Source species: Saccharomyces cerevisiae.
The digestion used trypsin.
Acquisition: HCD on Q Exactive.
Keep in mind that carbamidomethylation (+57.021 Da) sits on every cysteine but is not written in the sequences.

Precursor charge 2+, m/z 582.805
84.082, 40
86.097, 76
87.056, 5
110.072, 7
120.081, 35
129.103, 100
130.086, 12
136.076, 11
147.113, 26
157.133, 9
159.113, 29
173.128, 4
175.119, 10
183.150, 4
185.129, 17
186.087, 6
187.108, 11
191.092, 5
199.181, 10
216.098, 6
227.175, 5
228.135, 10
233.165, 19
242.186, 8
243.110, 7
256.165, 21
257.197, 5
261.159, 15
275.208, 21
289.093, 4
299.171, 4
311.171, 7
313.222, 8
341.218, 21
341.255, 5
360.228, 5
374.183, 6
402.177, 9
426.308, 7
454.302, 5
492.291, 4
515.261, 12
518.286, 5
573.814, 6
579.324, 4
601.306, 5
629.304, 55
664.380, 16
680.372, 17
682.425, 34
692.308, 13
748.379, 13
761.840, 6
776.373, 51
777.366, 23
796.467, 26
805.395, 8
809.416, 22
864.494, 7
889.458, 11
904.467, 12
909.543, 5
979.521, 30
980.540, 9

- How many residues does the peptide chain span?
  It contains 11 residues.

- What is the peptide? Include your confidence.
  ANGLETSGIFR (confidence 99%)

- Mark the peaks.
  - y1, 175.119
- y4, 492.291
- y5, 579.324
- y6, 680.372
- y7, 809.416
- y9, 979.521
- b2, 186.087
- b3, 243.110
- imm L/I, 86.097
- imm N, 87.056
- imm F, 120.081

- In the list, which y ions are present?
  y1, y4, y5, y6, y7 and y9.

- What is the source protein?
  GTPase-activating protein SAC7 (SAC7, P17121), residues 163 to 173.